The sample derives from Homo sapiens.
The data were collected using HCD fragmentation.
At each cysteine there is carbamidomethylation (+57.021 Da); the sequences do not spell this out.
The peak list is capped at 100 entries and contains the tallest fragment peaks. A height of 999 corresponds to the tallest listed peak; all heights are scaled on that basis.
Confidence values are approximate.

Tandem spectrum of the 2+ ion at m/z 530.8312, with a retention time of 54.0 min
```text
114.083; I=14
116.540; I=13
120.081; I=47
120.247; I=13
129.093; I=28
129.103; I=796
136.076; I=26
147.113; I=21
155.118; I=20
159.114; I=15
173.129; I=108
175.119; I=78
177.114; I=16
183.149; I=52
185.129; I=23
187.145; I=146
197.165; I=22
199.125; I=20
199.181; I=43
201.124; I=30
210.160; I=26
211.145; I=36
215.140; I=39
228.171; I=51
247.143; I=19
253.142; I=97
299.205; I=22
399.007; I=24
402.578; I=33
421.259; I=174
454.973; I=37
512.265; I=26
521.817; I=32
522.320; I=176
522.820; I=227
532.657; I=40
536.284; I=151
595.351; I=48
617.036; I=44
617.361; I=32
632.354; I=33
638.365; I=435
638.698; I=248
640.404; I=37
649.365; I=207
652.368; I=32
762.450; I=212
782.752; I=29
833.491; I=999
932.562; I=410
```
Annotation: F immonium = 120.081 | y1 = 175.119 | int(AL) = 185.129 | b2-18 = 210.160 | b2-17 = 211.145 | b2 = 228.171 | int(VF) = 247.143 | b3 = 299.205 | y3 = 421.259 | prec-18^2 = 521.817 | prec-17^2 = 522.320 | prec-17^2 iso1 = 522.820 | y4 = 536.284 | b6 = 640.404 | y5 = 649.365 | y6 = 762.450 | y7 = 833.491 | y8 = 932.562
Candidate sequences:
#1 KVALLDVFR (99%)
Mods: none
Formula: C50H85N13O12
Calculated monoisotopic mass: 1059.6441 Da
Precursor mass error: +3.6 ppm
Intensity explained: 53%
Source protein: DNA replication licensing factor MCM3 (MCM3, P25205)
Protein positions: 748-756
Order not shown by the fragments: V7-F8